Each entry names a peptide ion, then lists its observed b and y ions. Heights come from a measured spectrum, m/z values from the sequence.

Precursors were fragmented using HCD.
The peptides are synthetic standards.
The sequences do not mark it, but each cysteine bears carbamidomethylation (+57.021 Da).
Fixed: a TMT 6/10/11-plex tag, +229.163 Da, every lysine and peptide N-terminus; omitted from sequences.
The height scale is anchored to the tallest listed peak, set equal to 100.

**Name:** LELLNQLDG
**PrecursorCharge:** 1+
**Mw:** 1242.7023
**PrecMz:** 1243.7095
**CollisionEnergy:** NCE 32
- 343.254=23 b1
- 472.297=93 b2
- 585.381=100 b3
- 698.465=82 b4
- 812.508=67 b5
- 940.567=82 b6
- 1053.651=29 b7
- 1168.677=54 b8
$$$$

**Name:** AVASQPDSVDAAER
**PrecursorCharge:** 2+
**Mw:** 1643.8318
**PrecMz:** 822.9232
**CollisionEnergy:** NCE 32
- 175.119=43 y1
- 301.207=48 b1
- 304.162=3 y2
- 375.199=5 y3
- 400.276=49 b2
- 446.236=100 y4
- 471.313=39 b3
- 558.345=25 b4
- 561.263=7 y5
- 660.331=3 y6
- 686.403=73 b5
- 747.363=70 y7
- 862.390=3 y8
- 898.483=40 b7
- 959.443=56 y9
- 985.515=6 b8
- 1084.584=6 b9
- 1087.501=7 y10
- 1174.533=23 y11
- 1199.611=36 b10
- 1245.571=32 y12
- 1270.648=5 b11
- 1341.685=4 b12
- 1344.639=21 y13
- 1470.727=11 b13
$$$$

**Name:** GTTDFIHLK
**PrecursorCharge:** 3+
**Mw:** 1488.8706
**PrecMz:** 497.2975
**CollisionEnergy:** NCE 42
- 287.192=3 b1
- 313.713=13 y3++
- 376.276=50 y1
- 388.239=5 b2
- 489.287=4 b3
- 489.360=48 y2
- 604.314=100 b4
- 626.419=16 y3
- 739.503=1 y4
- 751.382=24 b5
- 864.466=7 b6
$$$$

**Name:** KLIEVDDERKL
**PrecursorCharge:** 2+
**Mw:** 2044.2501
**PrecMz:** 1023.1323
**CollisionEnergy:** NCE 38
- 489.360=9 y2
- 578.871=2 b6++
- 587.428=49 b1
- 645.461=21 y3
- 700.512=20 b2
- 774.503=100 y4
- 778.956=9 b9++
- 813.596=13 b3
- 889.530=45 y5
- 942.639=19 b4
- 957.585=5 b10++
- 1004.557=7 y6
- 1041.707=4 b5
- 1103.626=11 y7
- 1156.734=27 b6
- 1232.668=10 y8
- 1271.761=34 b7
- 1345.752=9 y9
- 1400.804=5 b8
- 1458.837=12 y10
$$$$

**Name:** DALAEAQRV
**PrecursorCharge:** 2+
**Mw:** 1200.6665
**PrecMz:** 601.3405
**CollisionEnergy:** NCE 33
- 118.086=2 y1
- 274.187=7 y2
- 345.197=54 b1
- 402.246=4 y3
- 416.234=29 b2
- 473.283=68 y4
- 529.318=48 b3
- 542.801=76 b8++
- 600.355=53 b4
- 602.326=27 y5
- 673.363=23 y6
- 729.398=100 b5
- 786.447=17 y7
- 800.435=36 b6
- 857.484=43 y8
- 928.494=16 b7
$$$$